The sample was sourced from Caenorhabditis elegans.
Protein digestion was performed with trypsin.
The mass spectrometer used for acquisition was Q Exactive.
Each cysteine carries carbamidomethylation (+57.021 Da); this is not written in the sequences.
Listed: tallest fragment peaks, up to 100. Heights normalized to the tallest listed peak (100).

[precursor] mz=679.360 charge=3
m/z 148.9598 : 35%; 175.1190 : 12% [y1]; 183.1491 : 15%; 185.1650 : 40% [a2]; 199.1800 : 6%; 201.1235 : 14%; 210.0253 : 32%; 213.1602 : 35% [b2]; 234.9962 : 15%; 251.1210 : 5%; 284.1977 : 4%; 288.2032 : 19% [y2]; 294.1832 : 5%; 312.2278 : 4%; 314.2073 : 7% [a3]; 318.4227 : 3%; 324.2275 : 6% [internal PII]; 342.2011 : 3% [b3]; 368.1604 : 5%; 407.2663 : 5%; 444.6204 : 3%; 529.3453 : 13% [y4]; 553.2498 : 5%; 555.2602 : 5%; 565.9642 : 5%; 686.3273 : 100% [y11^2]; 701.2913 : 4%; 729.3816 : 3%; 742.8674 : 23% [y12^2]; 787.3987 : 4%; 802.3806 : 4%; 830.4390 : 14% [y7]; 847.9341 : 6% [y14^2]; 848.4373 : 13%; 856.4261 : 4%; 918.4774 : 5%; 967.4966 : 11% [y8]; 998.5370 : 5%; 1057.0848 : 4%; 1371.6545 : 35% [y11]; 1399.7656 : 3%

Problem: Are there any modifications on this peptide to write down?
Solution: No modification to report.

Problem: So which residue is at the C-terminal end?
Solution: The residue is arginine (R).

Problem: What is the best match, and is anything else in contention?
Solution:
1) LVEPIIPCFHDADLQIR: very strong

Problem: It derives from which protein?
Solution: Protein VAC14 homolog (vacl-14, Q21225), residues 93 to 109.

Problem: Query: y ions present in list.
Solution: y1, y2, y4, y7, y8, y11, y12 and y14.

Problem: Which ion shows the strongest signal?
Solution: The peak at m/z 686.3273 is assigned to y11^2, which represents the last 11 residues (PCFHDADLQIR), charge 2+.